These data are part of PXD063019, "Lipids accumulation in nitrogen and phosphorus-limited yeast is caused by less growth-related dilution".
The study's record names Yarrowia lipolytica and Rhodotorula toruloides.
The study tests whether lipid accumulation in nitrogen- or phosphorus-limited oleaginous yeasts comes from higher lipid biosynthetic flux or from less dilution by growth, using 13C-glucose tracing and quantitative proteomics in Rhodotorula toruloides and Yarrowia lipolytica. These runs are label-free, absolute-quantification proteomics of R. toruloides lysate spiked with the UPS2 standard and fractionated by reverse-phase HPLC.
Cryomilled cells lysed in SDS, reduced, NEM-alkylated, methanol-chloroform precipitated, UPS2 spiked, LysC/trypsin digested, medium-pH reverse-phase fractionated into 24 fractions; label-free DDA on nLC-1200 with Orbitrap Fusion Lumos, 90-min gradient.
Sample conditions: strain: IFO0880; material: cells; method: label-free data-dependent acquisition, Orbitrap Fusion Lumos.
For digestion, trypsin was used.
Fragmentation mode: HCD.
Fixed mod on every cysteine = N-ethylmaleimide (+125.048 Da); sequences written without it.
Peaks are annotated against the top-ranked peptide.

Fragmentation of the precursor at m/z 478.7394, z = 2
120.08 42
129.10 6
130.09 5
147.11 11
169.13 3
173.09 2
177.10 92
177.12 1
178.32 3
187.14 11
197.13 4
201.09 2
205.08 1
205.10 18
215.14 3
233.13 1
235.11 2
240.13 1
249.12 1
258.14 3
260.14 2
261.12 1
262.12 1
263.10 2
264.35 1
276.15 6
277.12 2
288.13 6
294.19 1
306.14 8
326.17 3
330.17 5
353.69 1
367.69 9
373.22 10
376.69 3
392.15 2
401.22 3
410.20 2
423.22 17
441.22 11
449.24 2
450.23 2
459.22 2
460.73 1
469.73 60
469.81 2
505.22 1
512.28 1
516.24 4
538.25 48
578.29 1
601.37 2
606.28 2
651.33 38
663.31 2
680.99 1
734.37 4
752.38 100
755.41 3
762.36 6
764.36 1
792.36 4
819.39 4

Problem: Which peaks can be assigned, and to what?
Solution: 147.11 y1; 276.15 y2; 423.22 y3; 538.25 y4; 651.33 y5; 326.17 y5++; 752.38 y6; 376.69 y6++; 450.23 y7++; 205.10 b2; 306.14 b3; 129.10 y1-H2O; 130.09 y1-NH3; 258.14 y2-H2O; 734.37 y6-H2O; 367.69 y6-H2O++; 441.22 y7-H2O++; 288.13 b3-H2O; 401.22 b4-H2O; 516.24 b5-H2O; 663.31 b6-H2O; 792.36 b7-H2O; 177.10 a2; 469.73 prec-H2O++; 187.14 int(TI-CO); 197.13 int(TI-H2O); 215.14 int(TI); 235.11 int(DF-CO); 249.12 int(FT); 263.10 int(DF); 277.12 int(FE); 330.17 int(TID); 120.08 imm F

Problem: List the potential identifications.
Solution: GFTIDFEK
Confidence: secure, 99%

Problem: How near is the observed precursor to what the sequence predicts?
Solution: The theoretical m/z is 478.7398, which gives an error of -0.9 ppm.